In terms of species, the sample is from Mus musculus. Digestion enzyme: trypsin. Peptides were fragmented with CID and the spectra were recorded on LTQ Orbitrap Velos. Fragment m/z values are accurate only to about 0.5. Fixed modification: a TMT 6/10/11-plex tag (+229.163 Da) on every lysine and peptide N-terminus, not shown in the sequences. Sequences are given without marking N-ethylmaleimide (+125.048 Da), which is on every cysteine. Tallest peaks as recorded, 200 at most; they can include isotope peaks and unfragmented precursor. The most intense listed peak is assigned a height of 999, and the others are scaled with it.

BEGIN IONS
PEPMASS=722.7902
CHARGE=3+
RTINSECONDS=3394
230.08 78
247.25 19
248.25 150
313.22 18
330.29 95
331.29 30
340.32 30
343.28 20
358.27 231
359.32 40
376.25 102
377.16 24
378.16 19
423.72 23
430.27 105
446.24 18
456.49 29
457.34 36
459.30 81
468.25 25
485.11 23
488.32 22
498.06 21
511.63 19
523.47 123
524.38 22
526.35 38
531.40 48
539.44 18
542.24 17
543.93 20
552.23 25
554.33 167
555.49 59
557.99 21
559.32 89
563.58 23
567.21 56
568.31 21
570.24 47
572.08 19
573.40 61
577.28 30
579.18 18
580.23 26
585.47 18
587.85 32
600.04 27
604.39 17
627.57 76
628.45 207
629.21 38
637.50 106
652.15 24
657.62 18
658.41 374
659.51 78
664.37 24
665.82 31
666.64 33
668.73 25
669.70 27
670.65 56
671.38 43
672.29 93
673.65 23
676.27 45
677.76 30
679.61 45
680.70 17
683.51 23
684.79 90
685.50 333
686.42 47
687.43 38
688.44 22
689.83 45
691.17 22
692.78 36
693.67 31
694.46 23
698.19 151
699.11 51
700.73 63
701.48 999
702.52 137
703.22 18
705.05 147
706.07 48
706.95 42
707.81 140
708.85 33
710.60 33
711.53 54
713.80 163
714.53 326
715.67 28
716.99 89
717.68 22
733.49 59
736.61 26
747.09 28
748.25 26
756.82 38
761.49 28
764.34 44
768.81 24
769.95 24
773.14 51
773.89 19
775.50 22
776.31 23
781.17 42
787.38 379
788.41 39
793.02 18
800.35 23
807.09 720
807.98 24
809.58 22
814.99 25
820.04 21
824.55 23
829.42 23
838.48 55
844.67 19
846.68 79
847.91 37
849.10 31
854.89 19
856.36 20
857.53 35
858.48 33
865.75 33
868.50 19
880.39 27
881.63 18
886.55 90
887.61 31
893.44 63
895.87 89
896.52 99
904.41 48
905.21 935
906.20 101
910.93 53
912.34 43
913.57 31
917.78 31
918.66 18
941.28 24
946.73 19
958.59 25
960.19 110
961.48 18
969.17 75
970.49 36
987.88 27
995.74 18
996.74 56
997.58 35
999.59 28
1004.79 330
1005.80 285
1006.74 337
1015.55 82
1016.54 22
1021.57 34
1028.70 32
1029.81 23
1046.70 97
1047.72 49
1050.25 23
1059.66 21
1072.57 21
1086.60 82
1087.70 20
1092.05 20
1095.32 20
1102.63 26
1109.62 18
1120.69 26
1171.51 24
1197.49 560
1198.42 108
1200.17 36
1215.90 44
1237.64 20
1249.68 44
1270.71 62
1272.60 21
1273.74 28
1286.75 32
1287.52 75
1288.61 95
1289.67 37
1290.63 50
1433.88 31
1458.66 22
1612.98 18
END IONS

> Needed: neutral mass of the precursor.
2165.349 Da; that is (m/z − 1.00728) times 3.

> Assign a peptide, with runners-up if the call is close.
1) QPVPLEQVEALKK, 99%

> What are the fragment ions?
330.29 = a1; 358.27 = b1; 376.25 = y1; 377.16 = y1 iso1; 459.30 = y4 2+; 554.33 = b3; 555.49 = b3 iso1; 628.45 = y7-H2O 2+; 637.50 = y7 2+; 716.99 = precursor-H2O 3+; 733.49 = y2; 807.09 = y10 2+; 846.68 = y3; 893.44 = b6; 895.87 = b12 2+ or y12-H2O 2+; 905.21 = y12 2+; 917.78 = y4; 918.66 = y4 iso1; 1021.57 = b7; 1046.70 = y5; 1047.72 = y5 iso1; 1120.69 = b8; 1249.68 = b9; 1273.74 = y7; 1433.88 = b11; 1612.98 = y10

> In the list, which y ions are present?
y1, y2, y3, y4, y5, y7, y10 and y12.

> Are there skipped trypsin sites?
The missed-cleavage count is 1, with no cut after K12.